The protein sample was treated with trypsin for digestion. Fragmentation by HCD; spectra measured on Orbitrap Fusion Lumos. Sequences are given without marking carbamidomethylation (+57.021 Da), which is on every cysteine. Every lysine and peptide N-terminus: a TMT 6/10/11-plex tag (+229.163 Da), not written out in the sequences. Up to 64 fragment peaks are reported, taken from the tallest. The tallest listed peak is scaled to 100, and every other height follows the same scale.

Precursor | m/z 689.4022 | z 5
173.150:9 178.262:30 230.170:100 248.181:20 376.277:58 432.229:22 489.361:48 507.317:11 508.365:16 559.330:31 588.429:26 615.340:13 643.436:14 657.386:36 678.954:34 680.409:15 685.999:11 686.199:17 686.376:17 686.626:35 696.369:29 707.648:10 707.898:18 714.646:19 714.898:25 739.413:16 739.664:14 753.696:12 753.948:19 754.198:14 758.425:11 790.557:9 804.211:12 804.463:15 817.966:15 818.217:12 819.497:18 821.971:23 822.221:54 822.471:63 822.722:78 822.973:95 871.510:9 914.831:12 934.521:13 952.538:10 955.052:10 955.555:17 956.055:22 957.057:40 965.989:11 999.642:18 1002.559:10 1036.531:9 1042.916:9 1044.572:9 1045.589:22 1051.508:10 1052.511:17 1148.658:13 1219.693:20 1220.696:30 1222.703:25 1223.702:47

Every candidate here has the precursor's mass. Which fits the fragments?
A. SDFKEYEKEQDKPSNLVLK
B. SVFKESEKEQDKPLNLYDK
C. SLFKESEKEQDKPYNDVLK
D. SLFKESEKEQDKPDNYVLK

A, which is SDFKEYEKEQDKPSNLVLK. Count of matched b and y ions: 9 for A, 2 for B, 5 for C and 5 for D.

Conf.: 0.99
Marked peaks: 230.170 [cleaved tag], 376.277 [y1], 432.229 [b2], 489.361 [y2], 588.429 [y3], 615.340 [b9+++], 678.954 [y8++], 685.999 [precursor-NH3^5], 686.199 [precursor-NH3^5 isotope], 696.369 [b11+++], 914.831 [b15+++], 999.642 [y7]